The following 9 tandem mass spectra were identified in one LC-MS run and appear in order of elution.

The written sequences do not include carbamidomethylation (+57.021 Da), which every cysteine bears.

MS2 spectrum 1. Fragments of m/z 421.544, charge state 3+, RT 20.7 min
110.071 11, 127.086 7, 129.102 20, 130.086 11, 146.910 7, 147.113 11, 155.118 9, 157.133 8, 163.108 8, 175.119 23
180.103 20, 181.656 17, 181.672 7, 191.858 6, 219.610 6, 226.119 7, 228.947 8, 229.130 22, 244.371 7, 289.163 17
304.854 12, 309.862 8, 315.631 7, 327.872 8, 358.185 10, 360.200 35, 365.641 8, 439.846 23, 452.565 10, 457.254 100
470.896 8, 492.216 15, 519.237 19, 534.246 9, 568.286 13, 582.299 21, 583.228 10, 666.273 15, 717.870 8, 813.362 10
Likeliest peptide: M(+15.99)KDTVSQPAGGR (90%)
Calculated mass: 1261.6085 Da
Matched intensity: 40%
Bond coverage: 5 of 11
Stretches of unproven order: M1-T4, V5-Q7
Fragment ions:
y1 175.119
internal PAG 226.119
y5^2 229.130
y3 289.163
y4 360.200
y5 457.254
b4 492.216
y6-NH3 568.286

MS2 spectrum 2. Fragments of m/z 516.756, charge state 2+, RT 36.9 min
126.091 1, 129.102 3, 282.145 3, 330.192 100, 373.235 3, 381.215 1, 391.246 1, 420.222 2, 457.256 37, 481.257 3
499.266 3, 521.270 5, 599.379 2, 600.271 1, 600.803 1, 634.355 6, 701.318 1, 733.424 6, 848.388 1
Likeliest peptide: IAFTAGHCR (90%)
Calculated mass: 1031.4971 Da
Matched intensity: 2%
Bond coverage: 3 of 8
Stretches of unproven order: I1-A2, A5-R9
Fragment ions:
y5 600.271
y6 701.318
y7 848.388

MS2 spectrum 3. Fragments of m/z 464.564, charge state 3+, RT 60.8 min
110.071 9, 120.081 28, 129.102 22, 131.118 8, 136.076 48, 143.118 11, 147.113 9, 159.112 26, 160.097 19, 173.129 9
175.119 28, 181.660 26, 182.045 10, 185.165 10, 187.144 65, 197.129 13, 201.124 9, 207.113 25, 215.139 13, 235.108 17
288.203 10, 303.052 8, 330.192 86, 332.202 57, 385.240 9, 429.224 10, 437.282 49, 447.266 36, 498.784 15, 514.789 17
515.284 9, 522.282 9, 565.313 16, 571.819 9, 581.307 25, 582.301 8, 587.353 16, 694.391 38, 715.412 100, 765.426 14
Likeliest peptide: DM(+15.99)TVCILDRPR (90%)
Calculated mass: 1390.6697 Da
Matched intensity: 8%
Bond coverage: 4 of 10
Stretches of unproven order: D1-M2, V4-C5, I6-P10
Fragment ions:
y1 175.119
y6^2 385.240
y8^2 514.789
y9^2 565.313

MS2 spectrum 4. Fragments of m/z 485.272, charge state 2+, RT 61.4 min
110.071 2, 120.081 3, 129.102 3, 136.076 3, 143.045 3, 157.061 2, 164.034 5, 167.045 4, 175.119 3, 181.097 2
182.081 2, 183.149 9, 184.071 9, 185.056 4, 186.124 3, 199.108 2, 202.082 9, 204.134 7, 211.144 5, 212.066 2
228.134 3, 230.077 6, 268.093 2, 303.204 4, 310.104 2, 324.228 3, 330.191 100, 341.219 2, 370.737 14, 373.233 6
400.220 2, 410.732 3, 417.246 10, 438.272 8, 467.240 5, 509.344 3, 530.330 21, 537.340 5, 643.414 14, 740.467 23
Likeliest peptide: NDPLLNVGK (99%)
Calculated mass: 968.5291 Da
Matched intensity: 43%
Bond coverage: 6 of 8
Stretches of unproven order: N1-D2, G8-K9
Fragment ions:
y1-H2O 129.102
y2-H2O 186.124
a2 202.082
y2 204.134
b2-H2O 212.066
b2 230.077
y3 303.204
b3-NH3 310.104
internal PLL 324.228
internal LLN 341.219
y7^2 370.737
y4-NH3 400.220
y4 417.246
internal PLLN 438.272
y5 530.330
internal PLLNV 537.340
y6 643.414
y7 740.467

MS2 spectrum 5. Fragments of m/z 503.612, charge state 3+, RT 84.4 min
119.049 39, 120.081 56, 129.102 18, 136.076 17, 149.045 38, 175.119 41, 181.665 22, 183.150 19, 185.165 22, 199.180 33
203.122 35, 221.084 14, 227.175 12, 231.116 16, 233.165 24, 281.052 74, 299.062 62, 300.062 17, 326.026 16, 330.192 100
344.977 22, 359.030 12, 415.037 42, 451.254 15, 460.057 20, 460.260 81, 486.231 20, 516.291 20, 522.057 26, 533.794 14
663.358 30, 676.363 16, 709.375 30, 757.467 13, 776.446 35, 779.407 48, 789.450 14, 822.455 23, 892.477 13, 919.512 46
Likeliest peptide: ETVLFPIVRPHSN (90%)
Calculated mass: 1507.8147 Da
Matched intensity: 22%
Bond coverage: 4 of 12
Stretches of unproven order: E1-L4, V8-N13
Fragment ions:
Imm-F 120.081
y8-H2O^2 451.254
y8^2 460.260
y9^2 533.794
y6 709.375
y7 822.455
y8 919.512

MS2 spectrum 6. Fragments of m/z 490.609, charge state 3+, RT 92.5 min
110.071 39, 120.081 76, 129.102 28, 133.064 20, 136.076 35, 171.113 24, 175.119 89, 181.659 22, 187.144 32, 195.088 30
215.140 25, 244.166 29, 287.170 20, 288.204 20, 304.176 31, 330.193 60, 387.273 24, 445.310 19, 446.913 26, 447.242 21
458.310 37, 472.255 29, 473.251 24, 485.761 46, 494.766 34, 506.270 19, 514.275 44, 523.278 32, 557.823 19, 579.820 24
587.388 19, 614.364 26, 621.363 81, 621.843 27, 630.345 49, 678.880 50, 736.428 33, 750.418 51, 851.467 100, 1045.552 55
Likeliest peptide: LPTLGHTEYAVIR (99%)
Calculated mass: 1468.8038 Da
Matched intensity: 54%
Bond coverage: 10 of 12
Stretches of unproven order: L1-P2, E8-Y9
Fragment ions:
Imm-H 110.071
Imm-Y 136.076
internal LG 171.113
y1 175.119
internal TL-CO 187.144
internal GH 195.088
internal TL 215.140
y2 288.204
y3 387.273
y4 458.310
y8-H2O^2 485.761
y8^2 494.766
y9-H2O^2 514.275
y9^2 523.278
y10^2 579.820
y11^2 630.345
y6 750.418
y7 851.467
y9 1045.552

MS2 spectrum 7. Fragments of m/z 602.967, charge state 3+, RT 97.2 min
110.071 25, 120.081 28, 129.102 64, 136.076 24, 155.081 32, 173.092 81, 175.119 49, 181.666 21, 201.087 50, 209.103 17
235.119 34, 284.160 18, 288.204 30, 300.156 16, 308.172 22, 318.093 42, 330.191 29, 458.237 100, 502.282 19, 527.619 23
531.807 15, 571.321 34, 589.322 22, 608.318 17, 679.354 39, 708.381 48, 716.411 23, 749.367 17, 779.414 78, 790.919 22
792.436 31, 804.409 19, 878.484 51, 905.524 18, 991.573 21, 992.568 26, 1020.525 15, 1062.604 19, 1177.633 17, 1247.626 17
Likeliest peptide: AHVPLSEM(+15.99)FGYVGDLR (90%)
Calculated mass: 1805.8771 Da
Matched intensity: 21%
Bond coverage: 5 of 15
Stretches of unproven order: A1-H2, P4-F9, G10-D14
Fragment ions:
Imm-H 110.071
Imm-F 120.081
Imm-Y 136.076
y1 175.119
b2 209.103
y2 288.204
b3 308.172
y7 779.414
Likely interfering peptide: AESDDLDALVAHLPADR, 3+, precursor 603.30. Ions: b2 201.087, y4 458.237, y5 571.321, y6 708.381, y8 878.484, y9 991.573, y10 1062.604, y11 1177.633

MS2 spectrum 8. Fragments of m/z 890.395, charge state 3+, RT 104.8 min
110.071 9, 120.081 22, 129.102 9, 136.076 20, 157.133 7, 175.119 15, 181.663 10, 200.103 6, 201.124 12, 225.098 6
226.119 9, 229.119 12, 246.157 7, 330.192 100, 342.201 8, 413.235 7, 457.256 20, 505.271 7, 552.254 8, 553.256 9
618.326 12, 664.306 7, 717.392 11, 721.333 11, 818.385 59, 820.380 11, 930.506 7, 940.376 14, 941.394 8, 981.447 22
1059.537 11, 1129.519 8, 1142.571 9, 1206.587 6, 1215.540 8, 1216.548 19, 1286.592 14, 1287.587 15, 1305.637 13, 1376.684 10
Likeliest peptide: FTCTTDVDMAQIASFYPGAMSEAR (90%)
Calculated mass: 2668.1608 Da
Matched intensity: 38%
Bond coverage: 9 of 23
Stretches of unproven order: F1-D8, M9-I12, S14-F15, A19-E22
Fragment ions:
Imm-F 120.081
Imm-Y 136.076
y1 175.119
internal PGA 226.119
y2 246.157
y6 664.306
y7 721.333
y8 818.385
b8 940.376
y9 981.447
y11 1215.540
y12 1286.592
y12 13C 1287.587

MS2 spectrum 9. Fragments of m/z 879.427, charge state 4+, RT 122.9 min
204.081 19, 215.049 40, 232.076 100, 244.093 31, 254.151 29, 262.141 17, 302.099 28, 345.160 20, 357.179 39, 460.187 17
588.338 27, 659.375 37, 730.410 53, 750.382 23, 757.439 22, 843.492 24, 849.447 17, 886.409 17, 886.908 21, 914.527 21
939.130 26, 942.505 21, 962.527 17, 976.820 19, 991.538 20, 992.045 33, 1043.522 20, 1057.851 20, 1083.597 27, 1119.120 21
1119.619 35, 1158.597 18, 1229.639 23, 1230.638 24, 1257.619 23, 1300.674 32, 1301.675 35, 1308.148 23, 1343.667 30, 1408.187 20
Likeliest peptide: ACLDQIEATDETYHAFLHVAADEALAAAAAIDK (90%)
Calculated mass: 3513.6722 Da
Matched intensity: 47%
Bond coverage: 12 of 32
Stretches of unproven order: A1-C2, Q5-V19, D22-E23, A28-I31, D32-K33
Fragment ions:
a2 204.081
b2 232.076
y2 262.141
b3 345.160
internal LDQ 357.179
b4 460.187
y6 588.338
y7 659.375
y8 730.410
y9 843.492
y10 914.527
y12 1158.597
y13 1229.639
y13 13C 1230.638
y14 1300.674
y14 13C 1301.675

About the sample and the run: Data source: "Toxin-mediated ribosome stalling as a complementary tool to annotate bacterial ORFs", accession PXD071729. The sample is from Mycobacterium tuberculosis H37Rv. For digestion, trypsin was used. Instrument of acquisition: Orbitrap Eclipse.